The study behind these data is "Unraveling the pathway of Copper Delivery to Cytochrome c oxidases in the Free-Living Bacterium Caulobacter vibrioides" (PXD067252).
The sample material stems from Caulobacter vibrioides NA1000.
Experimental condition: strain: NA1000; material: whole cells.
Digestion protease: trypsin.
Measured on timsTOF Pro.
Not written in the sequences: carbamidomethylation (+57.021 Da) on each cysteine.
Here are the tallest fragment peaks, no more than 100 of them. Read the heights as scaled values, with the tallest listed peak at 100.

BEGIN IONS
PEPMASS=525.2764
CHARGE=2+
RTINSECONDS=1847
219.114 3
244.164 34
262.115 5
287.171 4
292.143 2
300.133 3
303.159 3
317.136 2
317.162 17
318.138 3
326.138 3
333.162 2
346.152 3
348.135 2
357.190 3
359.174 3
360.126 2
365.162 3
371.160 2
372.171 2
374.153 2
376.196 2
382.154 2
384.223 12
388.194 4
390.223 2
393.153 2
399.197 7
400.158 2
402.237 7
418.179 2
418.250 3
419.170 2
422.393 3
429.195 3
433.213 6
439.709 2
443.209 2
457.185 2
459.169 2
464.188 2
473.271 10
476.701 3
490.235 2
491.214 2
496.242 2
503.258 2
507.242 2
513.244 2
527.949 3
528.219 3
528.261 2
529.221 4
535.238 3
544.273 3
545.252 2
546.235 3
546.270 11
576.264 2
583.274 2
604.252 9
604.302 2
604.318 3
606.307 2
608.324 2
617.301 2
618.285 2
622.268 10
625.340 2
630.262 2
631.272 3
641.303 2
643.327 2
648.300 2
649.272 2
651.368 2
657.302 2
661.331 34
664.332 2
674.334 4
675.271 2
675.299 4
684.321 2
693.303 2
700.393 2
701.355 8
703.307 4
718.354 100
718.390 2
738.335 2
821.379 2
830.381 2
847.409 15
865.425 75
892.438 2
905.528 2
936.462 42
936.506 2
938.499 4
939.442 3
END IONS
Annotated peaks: 244.164 -> y2 +PK, 402.237 -> y4 +GT, 473.271 -> y5 +A, 604.318 -> y6 +M, 661.331 -> y7 +G, 718.354 -> y8 +G, 865.425 -> y9 +F, 433.213 -> y9++, 936.462 -> y10 +A, 384.223 -> y4-H2O, 643.327 -> y7-H2O, 847.409 -> y9-H2O, 219.114 -> int. AF
Candidate: IAFGGMAGTPK (0.99)
Calculated monoisotopic mass: 1048.5376 Da; Error: +0.7 ppm; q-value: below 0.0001; Protein match: Xanthine dehydrogenase small subunit (CCNA_02702, A0A0H3CB95); Protein positions: 400-410; Species: Caulobacter vibrioides; Neutral mass: 1048.538 Da